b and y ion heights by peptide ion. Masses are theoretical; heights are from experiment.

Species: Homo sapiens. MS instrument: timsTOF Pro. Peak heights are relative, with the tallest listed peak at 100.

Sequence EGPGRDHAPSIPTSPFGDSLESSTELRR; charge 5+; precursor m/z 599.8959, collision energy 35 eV
picco 424.733 int. 43 y7^2
picco 489.254 int. 64 y8^2
picco 502.731 int. 38 b10^2
picco 559.273 int. 100 b11^2
picco 589.312 int. 30 y10^2
picco 646.826 int. 75 y11^2
picco 675.336 int. 58 y12^2
picco 748.871 int. 44 y13^2
picco 797.397 int. 53 y14^2
picco 820.370 int. 48 b8
picco 977.501 int. 46 y8
picco 1117.538 int. 31 b11
picco 1349.666 int. 30 y12

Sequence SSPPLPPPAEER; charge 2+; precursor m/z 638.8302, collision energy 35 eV
picco 433.204 int. 13 y3
picco 601.294 int. 19 y5
picco 698.347 int. 25 y6
picco 844.456 int. 100 b9
picco 1102.589 int. 15 y10

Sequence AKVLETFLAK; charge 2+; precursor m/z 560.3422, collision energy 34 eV
picco 299.208 int. 71 b3
picco 478.302 int. 41 y4
picco 541.334 int. 65 b5
picco 579.350 int. 100 y5
picco 642.382 int. 55 b6
picco 708.393 int. 31 y6
picco 821.477 int. 45 y7
picco 902.535 int. 36 b8
picco 920.545 int. 75 y8

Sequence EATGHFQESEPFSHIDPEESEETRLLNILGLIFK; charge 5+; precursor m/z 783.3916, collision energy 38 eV
picco 294.181 int. 40 y2
picco 386.175 int. 91 b7^2
picco 407.265 int. 56 y3
picco 520.349 int. 65 y4
picco 577.371 int. 41 y5
picco 607.260 int. 31 b11^2
picco 643.283 int. 28 b6
picco 690.455 int. 6 y6
picco 700.953 int. 100 y12^2
picco 765.474 int. 36 y13^2
picco 771.342 int. 39 b7
picco 803.539 int. 46 y7
picco 829.996 int. 62 y14^2
picco 849.381 int. 45 b15^2
picco 873.512 int. 37 y15^2
picco 900.385 int. 36 b8
picco 917.582 int. 32 y8
picco 938.033 int. 37 y16^2
picco 1051.081 int. 39 y18^2
picco 1116.459 int. 33 b10
picco 1165.136 int. 30 y20^2
picco 1233.666 int. 60 y21^2

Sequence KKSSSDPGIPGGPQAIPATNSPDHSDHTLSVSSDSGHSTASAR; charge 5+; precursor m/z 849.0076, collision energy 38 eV
picco 437.212 int. 39 y9^2
picco 581.758 int. 95 y12^2
picco 592.305 int. 50 y6
picco 631.292 int. 100 y13^2
picco 633.320 int. 42 b6
picco 704.365 int. 62 b15^2
picco 760.907 int. 58 b16^2
picco 787.394 int. 87 b8
picco 873.417 int. 47 y9
picco 900.479 int. 64 b9
picco 907.917 int. 89 y18^2
picco 952.497 int. 69 b20^2
picco 988.444 int. 91 y10
picco 1019.962 int. 72 y20^2
picco 1075.476 int. 74 y11
picco 1111.574 int. 61 b12
picco 1226.540 int. 81 y24^2
picco 1277.063 int. 53 y25^2
picco 1453.169 int. 65 y29^2

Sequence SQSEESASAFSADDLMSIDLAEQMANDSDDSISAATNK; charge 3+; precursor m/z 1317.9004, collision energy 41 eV
picco 362.203 int. 100 y3
picco 433.241 int. 76 y4
picco 504.278 int. 79 y5
picco 561.215 int. 61 b5
picco 591.310 int. 96 y6
picco 648.247 int. 67 b6
picco 704.394 int. 80 y7
picco 719.284 int. 25 b7
picco 791.426 int. 67 y8
picco 806.316 int. 70 b8
picco 877.353 int. 88 b9
picco 898.884 int. 62 y17^2
picco 906.453 int. 65 y9
picco 934.402 int. 65 y18^2
picco 1024.422 int. 22 b10
picco 1048.458 int. 91 y20^2
picco 1108.512 int. 44 y11
picco 1111.454 int. 50 b11
picco 1148.516 int. 65 y22^2
picco 1182.491 int. 61 b12
picco 1337.582 int. 70 y13
picco 1385.605 int. 72 y26^2
picco 1408.619 int. 8 y14
picco 1421.124 int. 10 y27^2
picco 1538.174 int. 99 y29^2
picco 1617.208 int. 33 y31^2

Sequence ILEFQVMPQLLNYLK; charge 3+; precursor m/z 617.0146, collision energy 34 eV
picco 356.218 int. 66 b3
picco 494.795 int. 58 y8^2
picco 537.303 int. 89 y4
picco 631.345 int. 76 b5
picco 650.387 int. 69 y5
picco 730.413 int. 71 b6
picco 747.413 int. 100 y12^2
picco 763.471 int. 29 y6
picco 811.934 int. 26 y13^2
picco 861.454 int. 22 b7
picco 891.530 int. 43 y7
picco 988.583 int. 64 y8
picco 1119.623 int. 50 y9
picco 1218.692 int. 47 y10